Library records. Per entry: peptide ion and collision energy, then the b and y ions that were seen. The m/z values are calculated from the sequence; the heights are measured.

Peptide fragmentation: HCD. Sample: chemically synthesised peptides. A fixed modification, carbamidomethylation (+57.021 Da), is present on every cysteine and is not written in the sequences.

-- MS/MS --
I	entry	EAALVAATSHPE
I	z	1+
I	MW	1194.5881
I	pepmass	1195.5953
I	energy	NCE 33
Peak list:
201.087; 14 (b_2)
245.113; 100 (y_2)
272.124; 86 (b_3)
382.172; 71 (y_3)
385.208; 88 (b_4)
469.204; 29 (y_4)
484.277; 68 (b_5)
555.314; 67 (b_6)
570.252; 38 (y_5)
626.351; 53 (b_7)
641.289; 32 (y_6)
712.326; 29 (y_7)
727.398; 17 (b_8)
811.394; 13 (y_8)
814.430; 10 (b_9)
924.479; 5 (y_9)
951.489; 27 (b_10)
1048.542; 4 (b_11)

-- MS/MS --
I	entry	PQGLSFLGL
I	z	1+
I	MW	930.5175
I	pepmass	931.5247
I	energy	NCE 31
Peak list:
226.119; 62 (b_2)
283.140; 100 (b_3)
302.207; 8 (y_3)
396.224; 69 (b_4)
449.276; 5 (y_4)
483.256; 34 (b_5)
536.308; 2 (y_5)
630.325; 37 (b_6)
706.413; 4 (y_7)
743.409; 24 (b_7)
800.430; 6 (b_8)

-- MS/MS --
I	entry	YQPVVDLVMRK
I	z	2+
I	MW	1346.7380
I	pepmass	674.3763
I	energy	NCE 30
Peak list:
147.113; 3 (y_1)
292.129; 34 (b_2)
430.755; 3 (y_7++)
434.254; 3 (y_3)
480.289; 2 (y_8++)
528.815; 74 (y_9++)
533.323; 3 (y_4)
592.845; 1 (y_10++)
646.407; 7 (y_5)
761.434; 10 (y_6)
860.502; 17 (y_7)
959.571; 5 (y_8)
1056.623; 100 (y_9)

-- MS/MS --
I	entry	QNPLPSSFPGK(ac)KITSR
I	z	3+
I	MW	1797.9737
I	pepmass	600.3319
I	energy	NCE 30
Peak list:
175.119; 1 (y_1)
243.109; 8 (b_2)
340.162; 2 (b_3)
363.199; 1 (y_3)
464.782; 12 (y_8++)
476.283; 2 (y_4)
538.317; 3 (y_9++)
581.833; 4 (y_10++)
604.378; 3 (y_5)
625.349; 6 (y_11++)
673.875; 100 (y_12++)
730.417; 5 (y_13++)
778.943; 23 (y_14++)
831.505; 2 (y_7)
928.557; 16 (y_8)
1075.626; 1 (y_9)
1162.658; 1 (y_10)
1249.690; 2 (y_11)
1346.743; 4 (y_12)

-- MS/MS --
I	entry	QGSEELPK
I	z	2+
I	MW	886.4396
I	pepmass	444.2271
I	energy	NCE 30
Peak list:
147.113; 13 (y_1)
186.087; 2 (b_2)
244.166; 100 (y_2)
351.687; 3 (y_6++)
357.250; 17 (y_3)
486.292; 16 (y_4)
615.335; 8 (y_5)
702.367; 10 (y_6)
741.341; 2 (b_7)
759.388; 11 (y_7)